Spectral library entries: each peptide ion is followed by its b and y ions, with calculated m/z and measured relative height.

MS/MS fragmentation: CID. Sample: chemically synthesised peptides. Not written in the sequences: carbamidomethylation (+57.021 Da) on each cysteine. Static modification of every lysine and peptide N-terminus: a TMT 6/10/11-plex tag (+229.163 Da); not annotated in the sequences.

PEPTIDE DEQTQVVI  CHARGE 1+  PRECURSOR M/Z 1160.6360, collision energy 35
<pre>
1029.541 : 999 b7
930.473 : 969 b6
831.405 : 519 b5
602.298 : 100 b3
703.346 : 100 b4
474.240 : 60 b2
345.197 : 20 b1
</pre>

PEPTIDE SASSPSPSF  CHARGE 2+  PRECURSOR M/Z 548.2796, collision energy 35
<pre>
746.388 : 999 b6
475.271 : 699 b3
350.171 : 659 y3
534.256 : 240 y5
562.303 : 230 b4
437.203 : 170 y4
930.473 : 120 b8
166.086 : 70 y1
621.288 : 50 y6
659.356 : 40 b5
253.118 : 20 y2
708.320 : 20 y7
388.239 : 10 b2
843.441 : 10 b7
</pre>

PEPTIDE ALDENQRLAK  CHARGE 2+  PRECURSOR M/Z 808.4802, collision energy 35
<pre>
544.325 : 999 y7^2
529.318 : 819 b3
1087.642 : 719 y7
658.361 : 210 b4
958.600 : 210 y6
376.276 : 200 y1
479.803 : 180 y6^2
560.397 : 160 y3
772.404 : 130 b5
1240.685 : 130 b9
301.207 : 120 b1
1202.669 : 120 y8
528.785 : 110 b7^2
1315.753 : 110 y9
447.313 : 100 y2
620.846 : 100 b9^2
414.291 : 90 b2
716.498 : 90 y4
1056.564 : 90 b7
601.838 : 80 y8^2
844.557 : 60 y5
900.462 : 60 b6
1169.648 : 50 b8
585.327 : 40 b8^2
</pre>

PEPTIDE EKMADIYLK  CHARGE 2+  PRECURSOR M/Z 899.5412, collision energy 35
<pre>
1033.575 : 999 b5
765.507 : 829 y4
720.438 : 330 y8^2
376.276 : 280 y1
517.291 : 270 b5^2
652.423 : 190 y3
1146.659 : 150 b6
1309.723 : 140 b7
1422.807 : 140 b8
489.360 : 130 y2
880.534 : 120 y5
716.471 : 110 b2
847.511 : 110 b3
655.365 : 100 b7^2
1082.612 : 100 y7
951.571 : 80 y6
359.213 : 70 b1
1439.870 : 60 y8
711.907 : 50 b8^2
918.548 : 50 b4
573.833 : 40 b6^2
476.289 : 10 y6^2
541.810 : 10 y7^2
</pre>

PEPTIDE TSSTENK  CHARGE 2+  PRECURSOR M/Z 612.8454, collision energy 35
<pre>
894.473 : 999 y6
490.319 : 899 y2
735.372 : 679 b5
807.441 : 490 y5
720.409 : 420 y4
376.276 : 390 y1
331.218 : 350 b1
849.415 : 320 b6
418.250 : 250 b2
505.282 : 250 b3
619.361 : 150 y3
606.330 : 110 b4
447.740 : 50 y6^2
360.708 : 30 y4^2
</pre>

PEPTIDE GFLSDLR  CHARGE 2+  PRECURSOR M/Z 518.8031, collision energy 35
<pre>
749.403 : 999 b5
288.203 : 799 y2
750.414 : 230 y6
175.119 : 30 y1
862.487 : 20 b6
</pre>

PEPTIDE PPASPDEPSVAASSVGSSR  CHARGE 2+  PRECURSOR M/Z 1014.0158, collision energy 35
<pre>
794.425 : 999 b6
1233.607 : 989 y13
1104.564 : 619 y12
923.467 : 390 b7
1445.687 : 370 y15
582.345 : 260 b4
1700.809 : 170 y18
495.313 : 130 b3
821.411 : 120 y9
1532.719 : 110 y16
1277.657 : 90 b11
1206.620 : 70 b10
1348.695 : 70 b12
750.374 : 60 y8
1603.756 : 60 y17
679.398 : 50 b5
1852.913 : 50 b18
920.480 : 40 y10
1435.727 : 40 b13
505.273 : 30 y5
617.307 : 30 y13^2
766.863 : 30 y16^2
1107.552 : 30 b9
406.204 : 20 y4
592.305 : 20 y6
674.821 : 20 y14^2
802.382 : 20 y17^2
850.908 : 20 y18^2
1522.759 : 20 b14
1621.827 : 20 b15
1678.849 : 20 b16
327.223 : 10 b1
</pre>

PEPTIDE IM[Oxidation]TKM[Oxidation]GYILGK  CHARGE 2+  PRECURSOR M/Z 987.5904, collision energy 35
<pre>
376.276 : 999 y1
576.830 : 999 b6^2
433.297 : 444 y2
546.381 : 333 y3
948.595 : 333 b4
659.465 : 222 y4
771.445 : 222 b9^2
816.467 : 222 y10^2
879.550 : 222 y6
1428.800 : 222 b8
1541.884 : 222 b9
1315.715 : 111 b7
1598.905 : 111 b10
</pre>

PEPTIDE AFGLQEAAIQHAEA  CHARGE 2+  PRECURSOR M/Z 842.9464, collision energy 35
<pre>
698.383 : 999 b11^2
1017.557 : 325 b8
1130.641 : 302 b9
1258.699 : 279 b10
427.194 : 209 y4
810.410 : 186 y8
875.482 : 139 b6
946.520 : 139 b7
668.336 : 116 y6
746.440 : 116 b5
555.252 : 93 y5
618.381 : 93 b4
619.312 : 93 y12^2
739.373 : 70 y7
301.207 : 46 b1
448.276 : 46 b2
505.297 : 46 b3
692.846 : 23 y13^2
939.453 : 23 y9
</pre>

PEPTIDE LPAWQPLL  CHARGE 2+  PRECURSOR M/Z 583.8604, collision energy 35
<pre>
825.482 : 999 b5
342.239 : 619 y3
343.254 : 250 b1
824.466 : 110 y7
697.423 : 90 b4
470.297 : 80 y4
511.344 : 30 b3
245.186 : 20 y2
656.377 : 10 y5
</pre>

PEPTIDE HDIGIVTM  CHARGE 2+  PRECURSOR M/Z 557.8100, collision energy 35
<pre>
483.285 : 999 b7^2
864.514 : 799 b6
432.761 : 679 b6^2
765.446 : 589 b5
251.106 : 350 y2
383.226 : 340 b5^2
350.174 : 120 y3
595.340 : 110 b3
482.256 : 80 b2
652.362 : 80 b4
520.280 : 40 y5
748.391 : 40 y7
326.684 : 30 b4^2
965.562 : 30 b7
633.364 : 20 y6
367.229 : 10 b1
</pre>

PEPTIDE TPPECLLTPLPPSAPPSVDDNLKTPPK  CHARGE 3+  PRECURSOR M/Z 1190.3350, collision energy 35
<pre>
1109.628 : 999 y17^2
933.540 : 450 y13^2
1351.749 : 440 b10
1141.612 : 350 b8
1500.312 : 190 b24^2
1214.696 : 180 y19^2
570.381 : 160 y3
1040.565 : 160 b7
628.411 : 140 y7^2
1703.924 : 130 b14
1265.220 : 120 y20^2
1619.894 : 120 y26^2
1866.074 : 120 y13
685.924 : 110 y8^2
1012.575 : 100 y15^2
969.059 : 80 y14^2
1449.788 : 80 b23^2
671.429 : 60 y4
927.481 : 60 b6
376.276 : 50 y1
571.389 : 50 y6^2
1255.814 : 50 y7
814.397 : 40 b5
1028.687 : 40 y5
1061.101 : 40 y16^2
1370.841 : 40 y8
1485.868 : 40 y9
473.328 : 30 y2
654.366 : 30 b4
1769.021 : 30 y12
836.488 : 20 y11^2
885.014 : 20 y12^2
1166.170 : 20 y18^2
1238.665 : 20 b9
1458.319 : 20 y23^2
1632.887 : 20 b13
1671.968 : 20 y11
514.847 : 10 y5^2
743.438 : 10 y9^2
1321.762 : 10 y21^2
1548.838 : 10 b25^2
</pre>